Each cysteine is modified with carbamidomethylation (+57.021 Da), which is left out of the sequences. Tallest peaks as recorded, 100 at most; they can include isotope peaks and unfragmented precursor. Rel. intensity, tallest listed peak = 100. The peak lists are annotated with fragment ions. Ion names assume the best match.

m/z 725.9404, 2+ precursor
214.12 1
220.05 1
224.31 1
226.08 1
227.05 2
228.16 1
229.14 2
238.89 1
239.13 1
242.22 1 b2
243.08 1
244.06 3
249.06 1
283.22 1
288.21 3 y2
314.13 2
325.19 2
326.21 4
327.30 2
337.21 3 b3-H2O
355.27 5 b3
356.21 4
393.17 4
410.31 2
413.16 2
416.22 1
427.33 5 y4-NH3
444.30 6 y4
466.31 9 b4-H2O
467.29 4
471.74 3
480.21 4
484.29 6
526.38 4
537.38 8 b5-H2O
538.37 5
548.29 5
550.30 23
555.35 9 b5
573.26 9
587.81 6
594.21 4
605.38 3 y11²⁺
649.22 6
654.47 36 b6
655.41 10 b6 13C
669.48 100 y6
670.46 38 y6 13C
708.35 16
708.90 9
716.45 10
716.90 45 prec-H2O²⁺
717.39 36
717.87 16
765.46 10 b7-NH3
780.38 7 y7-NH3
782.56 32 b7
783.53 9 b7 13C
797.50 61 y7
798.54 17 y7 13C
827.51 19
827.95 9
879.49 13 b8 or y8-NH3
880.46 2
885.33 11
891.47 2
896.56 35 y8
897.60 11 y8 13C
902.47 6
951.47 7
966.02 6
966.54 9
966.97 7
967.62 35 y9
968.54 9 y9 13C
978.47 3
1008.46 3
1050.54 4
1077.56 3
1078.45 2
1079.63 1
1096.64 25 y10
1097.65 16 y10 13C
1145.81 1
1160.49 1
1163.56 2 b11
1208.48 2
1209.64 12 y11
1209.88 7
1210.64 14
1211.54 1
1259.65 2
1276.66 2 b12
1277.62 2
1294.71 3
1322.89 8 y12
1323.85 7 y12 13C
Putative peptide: KLIEAVQPQGVIR
Match probability: 0.99
Modified residues: none | Chemical formula: C65H115N19O18 | Precursor error: -0.3 ppm | Bond coverage: 10 of 12 | Protein match: VWA domain-containing protein (BAE27_01535, A0A1E7YVA6) | Species: Acidithiobacillus caldus | Neutral mass: 1449.866 Da

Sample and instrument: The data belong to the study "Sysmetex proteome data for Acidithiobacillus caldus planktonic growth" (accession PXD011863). Species: Acidithiobacillus caldus. Sample conditions: material: planktonic cells. Proteolysis: trypsin. Tandem mass spectra were obtained on LTQ Orbitrap Elite. The fragment scans are low resolution (about ±0.5 m/z).